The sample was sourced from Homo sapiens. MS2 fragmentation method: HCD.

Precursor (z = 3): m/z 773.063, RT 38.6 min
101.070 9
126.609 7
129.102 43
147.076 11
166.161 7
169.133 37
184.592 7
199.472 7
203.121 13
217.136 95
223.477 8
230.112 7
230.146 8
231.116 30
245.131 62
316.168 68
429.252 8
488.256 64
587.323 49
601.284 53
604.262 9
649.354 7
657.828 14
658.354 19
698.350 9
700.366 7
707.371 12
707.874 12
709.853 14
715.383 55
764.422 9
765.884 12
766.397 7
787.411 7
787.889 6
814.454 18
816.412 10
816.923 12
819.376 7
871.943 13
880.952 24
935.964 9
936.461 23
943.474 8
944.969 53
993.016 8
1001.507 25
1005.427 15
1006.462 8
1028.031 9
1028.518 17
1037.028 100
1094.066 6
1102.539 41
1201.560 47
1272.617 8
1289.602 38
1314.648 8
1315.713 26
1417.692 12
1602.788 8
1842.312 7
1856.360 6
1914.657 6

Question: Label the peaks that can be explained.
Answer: 101.070 (immonium Q); 217.136 (a2+); 230.112 (int. QT); 245.131 (b2+); 316.168 (b3+); 429.252 (b4+); 488.256 (y4+); 587.323 (y5+); 698.350 (y6-NH3+); 715.383 (y6+); 814.454 (y7+); 816.412 (y15++); 871.943 (y16-NH3++); 935.964 (y17-H2O++); 936.461 (y17-NH3++); 944.969 (y17++); 1001.507 (y18++); 1028.031 (y19-H2O++); 1028.518 (y19-NH3++); 1037.028 (y19++); 1102.539 (y20++); 1289.602 (y12+); 1417.692 (y13+); 1602.788 (b15+)

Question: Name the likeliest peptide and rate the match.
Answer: IMAIEQTIKSGSDEVQVGQQR, confident

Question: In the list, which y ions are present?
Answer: y4, y5, y6, y7, y12, y13, y15, y17, y18, y19 and y20.

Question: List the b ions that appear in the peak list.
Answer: b2, b3, b4 and b15.

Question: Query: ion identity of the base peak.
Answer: The annotation at m/z 1037.028 is y19++, which stands for the last 19 residues (AIEQTIKSGSDEVQVGQQR), charge 2+.